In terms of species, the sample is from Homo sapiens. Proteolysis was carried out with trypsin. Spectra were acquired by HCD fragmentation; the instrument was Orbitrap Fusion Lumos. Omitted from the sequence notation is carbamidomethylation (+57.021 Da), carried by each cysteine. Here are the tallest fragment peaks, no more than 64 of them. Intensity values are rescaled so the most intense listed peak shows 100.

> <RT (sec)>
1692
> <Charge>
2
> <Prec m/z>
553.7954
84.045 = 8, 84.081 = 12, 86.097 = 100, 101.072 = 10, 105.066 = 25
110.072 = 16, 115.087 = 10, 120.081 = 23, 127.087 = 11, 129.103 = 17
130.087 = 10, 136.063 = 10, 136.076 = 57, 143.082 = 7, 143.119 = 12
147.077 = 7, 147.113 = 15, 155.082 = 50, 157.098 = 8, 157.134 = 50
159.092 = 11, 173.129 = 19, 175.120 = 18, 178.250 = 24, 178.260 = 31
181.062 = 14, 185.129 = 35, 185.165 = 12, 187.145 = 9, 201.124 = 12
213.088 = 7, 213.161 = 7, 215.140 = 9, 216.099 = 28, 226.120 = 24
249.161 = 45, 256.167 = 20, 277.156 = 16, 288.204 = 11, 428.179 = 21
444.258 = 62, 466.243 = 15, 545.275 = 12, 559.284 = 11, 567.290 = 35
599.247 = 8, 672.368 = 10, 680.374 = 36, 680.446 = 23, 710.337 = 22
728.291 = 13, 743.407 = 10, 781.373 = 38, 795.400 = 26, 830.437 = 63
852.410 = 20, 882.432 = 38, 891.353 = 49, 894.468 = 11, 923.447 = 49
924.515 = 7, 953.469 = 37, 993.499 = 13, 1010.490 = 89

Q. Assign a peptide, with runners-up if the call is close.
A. IYSALDPTAR [99%]

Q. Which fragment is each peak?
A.
| m/z | ion |
|---|---|
| 86.097 | immonium L/I |
| 136.076 | immonium Y |
| 175.120 | y1 |
| 249.161 | a2 |
| 277.156 | b2 |
| 444.258 | y4 |
| 559.284 | y5 |
| 672.368 | y6 |
| 743.407 | y7 |
| 830.437 | y8 |
| 993.499 | y9 |

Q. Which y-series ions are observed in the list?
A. y1, y4, y5, y6, y7, y8 and y9.

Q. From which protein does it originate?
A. ATP-dependent RNA helicase DDX54 (DDX54, Q8TDD1), residues 368 to 377.

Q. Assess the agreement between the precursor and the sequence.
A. The error is -0.5 ppm, given a calculated m/z of 553.7957.